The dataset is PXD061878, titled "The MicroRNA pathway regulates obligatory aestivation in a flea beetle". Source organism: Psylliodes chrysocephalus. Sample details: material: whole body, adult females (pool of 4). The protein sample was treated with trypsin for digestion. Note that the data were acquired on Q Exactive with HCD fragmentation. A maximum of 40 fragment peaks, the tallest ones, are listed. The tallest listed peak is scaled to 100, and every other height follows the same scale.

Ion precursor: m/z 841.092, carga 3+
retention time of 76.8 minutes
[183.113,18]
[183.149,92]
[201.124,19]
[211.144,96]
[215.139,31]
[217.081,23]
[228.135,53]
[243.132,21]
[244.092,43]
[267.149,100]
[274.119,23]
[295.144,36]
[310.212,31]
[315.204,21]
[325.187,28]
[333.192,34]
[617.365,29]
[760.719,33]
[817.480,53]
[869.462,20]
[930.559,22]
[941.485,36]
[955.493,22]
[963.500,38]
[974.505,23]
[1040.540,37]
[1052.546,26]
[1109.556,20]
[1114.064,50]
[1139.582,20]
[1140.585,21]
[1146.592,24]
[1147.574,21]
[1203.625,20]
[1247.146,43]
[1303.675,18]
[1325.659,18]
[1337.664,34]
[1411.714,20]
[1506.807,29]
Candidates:
* FFSDVSGGSHN(deam)GLDGLISISVNVAK	tentative
Measured neutral mass: 2520.254 Da
Annotation: y2-NH3 = 201.124; a2 = 267.149; b2 = 295.144; y6 = 617.365; y8 = 817.480; y9 = 930.559; y20++ = 963.500; y23++ = 1114.064